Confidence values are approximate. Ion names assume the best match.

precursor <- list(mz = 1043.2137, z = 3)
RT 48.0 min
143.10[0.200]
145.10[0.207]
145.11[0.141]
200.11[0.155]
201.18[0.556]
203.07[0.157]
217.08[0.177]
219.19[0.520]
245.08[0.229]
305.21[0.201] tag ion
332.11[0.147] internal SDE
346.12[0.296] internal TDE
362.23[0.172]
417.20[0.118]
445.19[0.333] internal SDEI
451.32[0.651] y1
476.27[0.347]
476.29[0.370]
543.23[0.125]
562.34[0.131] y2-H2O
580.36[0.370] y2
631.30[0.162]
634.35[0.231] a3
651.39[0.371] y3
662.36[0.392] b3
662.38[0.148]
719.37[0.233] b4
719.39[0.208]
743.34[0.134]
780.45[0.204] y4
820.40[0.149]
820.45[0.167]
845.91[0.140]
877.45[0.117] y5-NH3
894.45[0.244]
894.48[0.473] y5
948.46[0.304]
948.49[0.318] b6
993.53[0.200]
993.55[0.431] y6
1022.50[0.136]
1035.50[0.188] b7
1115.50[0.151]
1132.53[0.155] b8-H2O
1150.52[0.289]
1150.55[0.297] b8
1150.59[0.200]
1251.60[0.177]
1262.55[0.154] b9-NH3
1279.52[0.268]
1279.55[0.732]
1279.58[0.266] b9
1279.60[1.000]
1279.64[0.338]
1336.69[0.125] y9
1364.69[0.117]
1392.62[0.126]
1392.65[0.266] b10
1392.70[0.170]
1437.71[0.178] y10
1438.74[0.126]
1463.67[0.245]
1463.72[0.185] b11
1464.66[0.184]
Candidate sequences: {"[iTRAQ8plex]-GNWGTQSDEIAQVTDEVVNEAEK[iTRAQ8plex]": "99%"}
Mods: an iTRAQ 8-plex tag on the N-terminus and an iTRAQ 8-plex tag on K23
Elemental formula: C119[13C]14H211N35[15N]2O49
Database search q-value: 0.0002

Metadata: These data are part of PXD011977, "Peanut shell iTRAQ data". Material from Arachis hypogaea was analysed. Conditions of this sample: run type: fraction series; material: shell; extract: high-pH reversed-phase peptide fraction; itraq channels: mixed treatment conditions. Digestion protease: trypsin. Source instrument: TripleTOF 5600.